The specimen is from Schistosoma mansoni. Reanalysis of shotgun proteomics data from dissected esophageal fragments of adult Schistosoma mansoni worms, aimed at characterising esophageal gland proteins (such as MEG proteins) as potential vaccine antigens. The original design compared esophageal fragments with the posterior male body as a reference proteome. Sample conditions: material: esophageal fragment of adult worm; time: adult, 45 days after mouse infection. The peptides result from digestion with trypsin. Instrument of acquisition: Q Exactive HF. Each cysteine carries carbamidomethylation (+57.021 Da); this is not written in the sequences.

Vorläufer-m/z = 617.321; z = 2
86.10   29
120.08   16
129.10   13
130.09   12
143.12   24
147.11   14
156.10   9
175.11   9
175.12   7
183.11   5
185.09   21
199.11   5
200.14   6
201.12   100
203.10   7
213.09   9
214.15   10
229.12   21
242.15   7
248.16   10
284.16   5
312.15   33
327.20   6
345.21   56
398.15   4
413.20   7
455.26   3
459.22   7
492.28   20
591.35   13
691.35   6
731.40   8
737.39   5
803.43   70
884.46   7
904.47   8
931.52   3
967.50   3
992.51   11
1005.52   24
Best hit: DITTPDVFPTK - 99%
Modifications: none | Chemical formula: C56H88N12O19 | Intensity explained: 81% | Bonds covered: 8 of 10 | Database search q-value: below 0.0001 | Source protein: Kinesin heavy chain (A0A3Q0KBF8) | Position in protein: 392-402 | Precursor neutral mass: 1232.627 Da | Order not fixed by the main ion series: D1-I2, P5-D6
Annotated peaks: L/I immonium (86.10); F immonium (120.08); y1-H2O (129.10); y1-NH3 (130.09); y1 (147.11); internal-TT-CO (175.11); internal-PD-CO (185.09); internal-TP (199.11); a2 (201.12); internal-TT (203.10); internal-PD (213.09); b2 (229.12); y2 (248.16); b3-H2O (312.15); y3-H2O (327.20); y3 (345.21); b4-H2O (413.20); internal-PDVF (459.22); y4 (492.28); y5 (591.35); y7 (803.43); y8 (904.47); y9 (1005.52)